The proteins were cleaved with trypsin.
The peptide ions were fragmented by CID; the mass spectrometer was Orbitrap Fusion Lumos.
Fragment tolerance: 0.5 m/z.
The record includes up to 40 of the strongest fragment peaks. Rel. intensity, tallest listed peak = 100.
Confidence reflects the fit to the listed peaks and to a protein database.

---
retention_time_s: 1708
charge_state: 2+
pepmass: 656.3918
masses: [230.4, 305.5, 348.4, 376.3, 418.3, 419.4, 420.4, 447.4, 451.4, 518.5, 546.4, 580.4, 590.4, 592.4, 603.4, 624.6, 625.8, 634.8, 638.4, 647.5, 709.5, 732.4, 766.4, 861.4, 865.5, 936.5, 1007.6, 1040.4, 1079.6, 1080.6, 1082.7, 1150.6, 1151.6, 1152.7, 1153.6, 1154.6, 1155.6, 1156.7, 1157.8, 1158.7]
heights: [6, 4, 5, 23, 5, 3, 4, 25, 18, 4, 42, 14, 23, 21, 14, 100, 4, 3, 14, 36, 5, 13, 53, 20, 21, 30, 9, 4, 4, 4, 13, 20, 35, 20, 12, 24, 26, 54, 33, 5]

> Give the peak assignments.
* 451.4 = y1 +K[+304.2071]
* 580.4 = y2 +E
* 709.5 = y3 +E
* 766.4 = y4 +G
* 865.5 = y5 +V
* 936.5 = y6 +A
* 376.3 = b1 +[+304.2071]-A
* 447.4 = b2 +A
* 546.4 = b3 +V
* 603.4 = b4 +G
* 732.4 = b5 +E
* 861.4 = b6 +E
* 348.4 = a1
* 518.5 = a3
* 647.5 = parent-H2O 2+

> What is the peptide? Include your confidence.
[+304.2071]-AAVGEEK[+304.2071]
Reliability: almost certain

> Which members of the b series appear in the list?
b1, b2, b3, b4, b5 and b6.

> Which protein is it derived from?
Proliferation marker protein Ki-67 (MKI67, P46013), residues 1909 to 1915.

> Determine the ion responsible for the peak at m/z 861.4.
The signal at m/z 861.4 corresponds to b6, namely the first 6 residues (AAVGEE), charge 1+.